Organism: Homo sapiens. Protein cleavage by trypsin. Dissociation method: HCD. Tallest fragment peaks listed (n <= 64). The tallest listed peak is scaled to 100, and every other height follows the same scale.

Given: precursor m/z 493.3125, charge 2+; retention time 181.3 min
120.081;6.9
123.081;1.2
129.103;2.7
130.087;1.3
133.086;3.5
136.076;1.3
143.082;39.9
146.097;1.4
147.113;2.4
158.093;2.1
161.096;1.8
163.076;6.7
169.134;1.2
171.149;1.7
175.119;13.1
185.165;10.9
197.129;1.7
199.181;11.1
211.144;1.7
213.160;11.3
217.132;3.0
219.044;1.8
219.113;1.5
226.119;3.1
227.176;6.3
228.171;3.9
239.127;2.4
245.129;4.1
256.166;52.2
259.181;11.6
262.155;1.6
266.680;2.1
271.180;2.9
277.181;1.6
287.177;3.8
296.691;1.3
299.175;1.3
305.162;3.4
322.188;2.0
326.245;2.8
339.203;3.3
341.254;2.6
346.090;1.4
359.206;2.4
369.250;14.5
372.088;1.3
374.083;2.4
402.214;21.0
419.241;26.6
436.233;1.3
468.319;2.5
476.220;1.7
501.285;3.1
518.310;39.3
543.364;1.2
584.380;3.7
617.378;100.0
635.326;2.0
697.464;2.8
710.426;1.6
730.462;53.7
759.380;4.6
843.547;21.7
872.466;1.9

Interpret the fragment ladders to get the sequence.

For the precursor at m/z 493.3125 in charge state 2+, the neutral mass is 984.610 Da.

y ladder, starting at 19.018 for water plus a proton, read from the C-terminus:
y1 175.119: +156.101 = R
y2 322.188: +147.069 = F
y3 419.241: +97.053 = P
y4 518.310: +99.069 = V
y5 617.378: +99.068 = V
y6 730.462: +113.084 = L/I
y7 843.547: +113.085 = L/I
From the last y ion up to MH+: 142.07 = perhaps A + A

Reading from the N-terminal end, the b series starts at a proton (1.007):
b 143.082: +142.075 = perhaps A + A
b 256.166: +113.084 = L/I
b 369.250: +113.084 = L/I
b 468.319: +99.069 = V

Together the steps give <gap 142.075>LLVVPFR, with each open stretch written as its mass. Read L as L or I.

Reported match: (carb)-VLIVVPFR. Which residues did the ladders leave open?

142.075: (carb)-V, 142.074 by calculation
Its calculated mass is 984.612 Da, and the precursor gives 984.610.

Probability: 99%
Ion assignments:
m/z 120.08: F immonium
m/z 143.08: b1
m/z 158.09: y1-NH3
m/z 169.13: internal VP-CO
m/z 175.12: y1
m/z 185.17: internal IV-CO
m/z 197.13: internal VP
m/z 199.18: internal LI-CO
m/z 213.16: internal IV
m/z 217.13: internal PF-CO
m/z 227.18: internal LI
m/z 228.17: a2
m/z 245.13: internal PF
m/z 256.17: b2
m/z 305.16: y2-NH3
m/z 322.19: y2
m/z 326.25: internal LIV
m/z 341.25: a3
m/z 369.25: b3
m/z 402.21: y3-NH3
m/z 419.24: y3
m/z 468.32: b4
m/z 501.29: y4-NH3
m/z 518.31: y4
m/z 617.38: y5
m/z 730.46: y6
m/z 843.55: y7